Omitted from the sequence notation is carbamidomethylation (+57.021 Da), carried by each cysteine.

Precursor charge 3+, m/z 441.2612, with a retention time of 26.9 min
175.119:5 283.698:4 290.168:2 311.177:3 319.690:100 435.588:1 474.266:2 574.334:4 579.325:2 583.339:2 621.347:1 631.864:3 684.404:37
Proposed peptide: RPRLDPILADR (good, 90%)
Modifications: none
Calculated monoisotopic mass: 1320.7626 Da
Precursor mass error: -0.6 ppm
Share of listed intensity explained: 95%
Order not shown by the fragments: P2-D5, P6-I7, L8-D10
Assigned peaks:
175.119	y1
311.177	b5-NH3^2+
319.690	b5^2+
435.588	parent-NH3^3+
474.266	y4
574.334	b10^2+
579.325	int. PRLDP
583.339	y10^2+
621.347	b5-NH3
684.404	y6

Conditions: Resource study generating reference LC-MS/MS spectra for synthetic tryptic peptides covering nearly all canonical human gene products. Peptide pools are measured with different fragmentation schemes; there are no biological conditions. Fragmented using HCD. Source: synthetic peptides.